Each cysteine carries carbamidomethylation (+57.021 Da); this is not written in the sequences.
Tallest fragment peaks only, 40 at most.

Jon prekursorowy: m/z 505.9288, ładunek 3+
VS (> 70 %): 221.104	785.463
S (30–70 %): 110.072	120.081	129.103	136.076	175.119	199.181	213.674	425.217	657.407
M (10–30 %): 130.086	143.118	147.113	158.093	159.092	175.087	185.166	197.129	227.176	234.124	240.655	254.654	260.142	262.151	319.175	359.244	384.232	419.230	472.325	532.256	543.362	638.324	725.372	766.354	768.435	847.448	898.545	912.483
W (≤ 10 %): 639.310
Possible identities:
1. RLTHELSFPEMR: very high, 99%
Mods: none; Molecular formula: C66H106N20O19S; Precursor error: -1.2 ppm; Matched intensity: 25%; Bonds covered: 6 of 11; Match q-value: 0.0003; From protein: Cytochrome c oxidase subunit 4 (cox4i1l, F1R6I1); Protein positions: 88-99; Protein's organism: Danio rerio; Neutral mass: 1514.765 Da
Annotation:
m/z 110.072: H immonium
m/z 120.081: F immonium
m/z 158.093: y1-NH3
m/z 175.119: y1
m/z 254.654: b4 2+
m/z 319.175: b5 2+
m/z 419.230: b7 2+
m/z 532.256: y4
m/z 766.354: y6

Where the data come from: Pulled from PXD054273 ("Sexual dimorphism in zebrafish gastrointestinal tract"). Species: Danio rerio. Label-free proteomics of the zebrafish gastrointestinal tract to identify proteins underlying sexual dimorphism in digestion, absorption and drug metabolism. Proteins were cut into peptides with trypsin. Instrument used: Q Exactive HF. Fragmentation used: HCD.